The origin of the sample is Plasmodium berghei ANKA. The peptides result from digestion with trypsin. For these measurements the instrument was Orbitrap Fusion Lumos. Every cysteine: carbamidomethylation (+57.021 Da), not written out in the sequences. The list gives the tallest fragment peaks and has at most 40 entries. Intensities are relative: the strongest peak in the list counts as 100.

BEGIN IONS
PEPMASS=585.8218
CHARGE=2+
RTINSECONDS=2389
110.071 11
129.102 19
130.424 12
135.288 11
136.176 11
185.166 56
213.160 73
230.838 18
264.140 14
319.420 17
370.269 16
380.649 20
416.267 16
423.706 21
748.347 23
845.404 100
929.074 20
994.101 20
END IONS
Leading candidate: VLIPSEQEQK
Confidence in the match: 90%
Modified residues: none
Molecular formula: C51H87N13O18
Error: -0.1 ppm
Share of listed intensity explained: 57%
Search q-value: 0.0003
Protein: Suppressor of forked domain-containing protein (PBANKA_1241300, A0A509AV82)
Position in protein: 260-269
Organism: Plasmodium berghei
Stretches of unproven order: V1-L2, S5-K10
Fragment annotation:
845.404 y7
213.160 b2
185.166 a2
748.347 y6
129.102 y1-H2O